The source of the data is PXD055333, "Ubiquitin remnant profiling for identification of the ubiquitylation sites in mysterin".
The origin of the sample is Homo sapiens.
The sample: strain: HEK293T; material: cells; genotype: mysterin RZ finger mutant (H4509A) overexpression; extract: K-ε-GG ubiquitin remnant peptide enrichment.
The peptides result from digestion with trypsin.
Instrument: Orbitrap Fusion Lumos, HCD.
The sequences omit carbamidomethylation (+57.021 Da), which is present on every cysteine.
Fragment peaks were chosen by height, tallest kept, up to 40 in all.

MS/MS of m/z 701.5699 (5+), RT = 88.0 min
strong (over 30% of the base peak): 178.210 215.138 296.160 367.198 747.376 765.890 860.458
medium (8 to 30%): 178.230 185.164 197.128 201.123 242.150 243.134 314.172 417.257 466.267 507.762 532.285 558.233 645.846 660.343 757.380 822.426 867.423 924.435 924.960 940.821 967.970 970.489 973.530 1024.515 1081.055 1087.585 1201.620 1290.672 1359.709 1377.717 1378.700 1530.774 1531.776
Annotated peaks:
201.123	int IS
215.138	a2+
242.150	int AAV
243.134	b2+
296.160	b3-H2O+
314.172	b3+
367.198	b4-H2O+
417.257	y2+
466.267	b5-H2O+
532.285	y3+
558.233	int PTMNN
660.343	y4+
747.376	y5+
757.380	y12-NH3++
765.890	y12++
822.426	y13++
860.458	y6+
940.821	y22+++
1087.585	y8+
1201.620	y9+
1530.774	y12+
1531.776	y12+ isotope
Call: EIAAVISPELEHLDK[+114.0429]TLPTMNNLISQDK[+114.0429]R
Estimated confidence: 35%
Competing matches: -
Measured neutral mass: 3502.813 Da